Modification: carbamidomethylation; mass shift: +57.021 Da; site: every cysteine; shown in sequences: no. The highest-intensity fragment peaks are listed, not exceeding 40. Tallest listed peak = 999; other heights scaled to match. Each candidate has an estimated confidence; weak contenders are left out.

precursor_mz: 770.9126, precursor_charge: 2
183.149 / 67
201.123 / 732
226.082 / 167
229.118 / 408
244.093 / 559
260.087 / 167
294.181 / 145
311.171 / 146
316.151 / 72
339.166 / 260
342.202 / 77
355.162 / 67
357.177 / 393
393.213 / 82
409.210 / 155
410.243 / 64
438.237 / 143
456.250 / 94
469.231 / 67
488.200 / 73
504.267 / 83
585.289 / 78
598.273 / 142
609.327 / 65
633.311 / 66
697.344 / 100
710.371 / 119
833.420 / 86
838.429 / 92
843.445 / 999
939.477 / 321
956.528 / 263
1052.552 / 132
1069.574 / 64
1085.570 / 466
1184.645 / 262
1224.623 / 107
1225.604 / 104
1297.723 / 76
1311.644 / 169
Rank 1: ENLVEIPIEEEVK
Reliability: 99%
Lower-ranked matches: none close
Chemical formula: C68H113N15O25
Calculated monoisotopic mass: 1539.8032 Da
Precursor mass error: +4.8 ppm
Intensity explained: 70%
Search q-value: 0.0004
Precursor neutral mass: 1539.811 Da
Residues the ladder does not order: E1-N2, P7-I8, E10-K13
Peak assignments:
m/z 843.445: y7
m/z 201.123: int. VE-CO
m/z 244.093: b2
m/z 1085.570: y9
m/z 229.118: int. VE
m/z 357.177: b3
m/z 956.528: y8
m/z 1184.645: y10
m/z 339.166: b3-H2O
m/z 226.082: b2-H2O
m/z 438.237: b4-H2O
m/z 598.273: int. PIEEE
m/z 697.344: int. PIEEEV
m/z 456.250: b4
m/z 504.267: y4
m/z 585.289: b5
m/z 342.202: int. LVE
m/z 1297.723: y11
m/z 469.231: int. PIEE
m/z 633.311: y5

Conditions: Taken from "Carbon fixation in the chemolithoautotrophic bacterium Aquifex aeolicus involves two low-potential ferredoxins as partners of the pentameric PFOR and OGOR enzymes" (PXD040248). Sample origin: Aquifex aeolicus. Digestion protease: trypsin. Instrument: Q Exactive (fragmentation by HCD).